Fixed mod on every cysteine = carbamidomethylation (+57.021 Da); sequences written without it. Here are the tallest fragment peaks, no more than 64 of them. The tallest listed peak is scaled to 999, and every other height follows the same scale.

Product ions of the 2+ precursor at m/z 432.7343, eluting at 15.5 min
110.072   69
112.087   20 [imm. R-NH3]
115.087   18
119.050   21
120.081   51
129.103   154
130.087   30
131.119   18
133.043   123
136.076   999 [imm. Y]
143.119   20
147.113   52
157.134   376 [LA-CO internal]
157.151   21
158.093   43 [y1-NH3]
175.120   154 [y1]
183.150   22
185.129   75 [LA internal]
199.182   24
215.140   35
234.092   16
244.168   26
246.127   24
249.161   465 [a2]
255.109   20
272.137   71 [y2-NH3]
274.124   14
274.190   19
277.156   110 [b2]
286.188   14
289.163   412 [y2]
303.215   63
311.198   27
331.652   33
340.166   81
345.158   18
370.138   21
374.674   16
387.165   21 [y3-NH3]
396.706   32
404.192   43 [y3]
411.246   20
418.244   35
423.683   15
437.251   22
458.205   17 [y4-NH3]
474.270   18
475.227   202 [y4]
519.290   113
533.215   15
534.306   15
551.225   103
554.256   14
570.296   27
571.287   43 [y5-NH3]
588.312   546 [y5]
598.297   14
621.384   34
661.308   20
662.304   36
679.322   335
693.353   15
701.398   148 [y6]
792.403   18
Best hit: YLLADNR
Confidence: secure, 99%
Modifications: none | Calculated monoisotopic mass: 863.4501 Da | Precursor mass error: +4.5 ppm | Matched intensity: 66% | Bonds covered: 6 of 6 | Neutral mass: 863.454 Da

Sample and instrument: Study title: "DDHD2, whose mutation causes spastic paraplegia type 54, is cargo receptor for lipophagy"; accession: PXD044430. The biological source of the sample is Homo sapiens. Conditions of this sample: strain: 293T; material: cell lysate; genotype: FLAG-DDHD2 overexpression; treatment: oleic acid; extract: anti-FLAG immunoprecipitation. The digest was prepared with trypsin. The mass spectrometer used was Orbitrap Fusion Lumos, with HCD as the fragmentation method.